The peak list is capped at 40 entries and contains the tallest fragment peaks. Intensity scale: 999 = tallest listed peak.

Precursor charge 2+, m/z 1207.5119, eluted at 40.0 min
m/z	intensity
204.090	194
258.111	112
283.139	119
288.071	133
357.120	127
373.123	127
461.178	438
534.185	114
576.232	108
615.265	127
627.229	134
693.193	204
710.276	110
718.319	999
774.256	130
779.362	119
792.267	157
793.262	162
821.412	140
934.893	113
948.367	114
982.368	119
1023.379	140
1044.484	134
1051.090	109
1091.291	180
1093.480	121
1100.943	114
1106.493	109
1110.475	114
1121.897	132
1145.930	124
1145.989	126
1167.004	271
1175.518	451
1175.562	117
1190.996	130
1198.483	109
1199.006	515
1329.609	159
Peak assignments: y6 718.319 | parent-NH3++ 1199.006 | parent-CH4SO++ 1175.518 | y3 461.178 | b6 693.193 | y12 1329.609 | b7 792.267 | b7-H2O 774.256 | int QGP 283.139 | b9 948.367
Possible peptides: {"DDGM[+15.9949]EEVVGHTQGPLDGSLY[+79.9663]AK": "very likely, 90%"}
Matched intensity: 45%; Bonds covered: 6 of 21; Protein: Tensin-1 (TNS1, Q9HBL0); Protein positions: 472-493

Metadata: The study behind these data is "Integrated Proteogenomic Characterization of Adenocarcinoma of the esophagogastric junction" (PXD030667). The specimen is from Homo sapiens. Protein cleavage by trypsin. Note that the instrument was autoflex.